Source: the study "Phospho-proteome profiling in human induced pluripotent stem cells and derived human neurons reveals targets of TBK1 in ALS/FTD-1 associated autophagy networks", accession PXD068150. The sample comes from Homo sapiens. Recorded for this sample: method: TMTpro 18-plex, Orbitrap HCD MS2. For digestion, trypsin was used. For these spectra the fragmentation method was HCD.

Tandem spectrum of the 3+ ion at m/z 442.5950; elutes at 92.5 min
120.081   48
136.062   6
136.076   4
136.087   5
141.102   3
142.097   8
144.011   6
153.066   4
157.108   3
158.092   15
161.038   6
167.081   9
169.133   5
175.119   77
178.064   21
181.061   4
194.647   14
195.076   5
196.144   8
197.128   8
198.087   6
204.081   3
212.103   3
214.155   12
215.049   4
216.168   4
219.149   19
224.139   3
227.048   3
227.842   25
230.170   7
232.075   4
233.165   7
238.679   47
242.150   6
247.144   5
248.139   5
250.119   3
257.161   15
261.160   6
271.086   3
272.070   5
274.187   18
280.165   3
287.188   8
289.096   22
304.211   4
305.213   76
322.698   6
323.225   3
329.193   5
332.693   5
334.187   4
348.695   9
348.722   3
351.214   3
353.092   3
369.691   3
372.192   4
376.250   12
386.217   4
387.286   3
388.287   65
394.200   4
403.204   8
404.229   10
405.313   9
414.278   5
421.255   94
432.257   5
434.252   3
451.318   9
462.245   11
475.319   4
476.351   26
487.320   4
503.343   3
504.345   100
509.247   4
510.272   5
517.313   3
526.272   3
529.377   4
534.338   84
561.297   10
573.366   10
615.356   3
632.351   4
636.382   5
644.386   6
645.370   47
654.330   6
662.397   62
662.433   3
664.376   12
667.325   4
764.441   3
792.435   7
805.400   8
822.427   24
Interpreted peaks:
175.12: y1+
274.19: y2+
421.26: y3+
534.34: y4+
662.40: y5+
822.43: y6+
504.35: b2+
664.38: b3+
332.69: b3++
792.44: b4+
157.11: y1-H2O+
158.09: y1-NH3+
257.16: y2-NH3+
404.23: y3-NH3+
517.31: y4-NH3+
645.37: y5-NH3+
805.40: y6-NH3+
403.20: y6-NH3++
487.32: b2-NH3+
405.31: a1+
476.35: a2+
636.38: a3+
764.44: a4+
204.08: int. AC[Carbamidomethyl]-CO
214.16: int. QI-CO
219.15: int. FV-CO
232.08: int. AC[Carbamidomethyl]
233.17: int. IF-CO
242.15: int. QI
247.14: int. FV
261.16: int. IF
289.10: int. C[Carbamidomethyl]Q
120.08: Imm-F
305.21: cleaved tag
Leading candidate: K[TMTpro]AC[Carbamidomethyl]QIFVR
Estimated confidence: 0.90
Lower-ranked matches: [TMTpro]-KAC[Carbamidomethyl]QIFVR, 0.05
The fragments leave the site open.
Modified residues: a TMTpro tag on K1 and carbamidomethylation on C3; Elemental formula: C53[13C]7H101N15[15N]2O14S; Theoretical neutral mass: 1324.7610 Da; Mass error: +1.6 ppm; Intensity explained: 64%; Bond coverage: 6 of 7; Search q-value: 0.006; Source protein: Heterogeneous nuclear ribonucleoprotein M (HNRNPM, P52272); Residues: 651-658; Organism: Homo sapiens; Observed mass: 1324.763 Da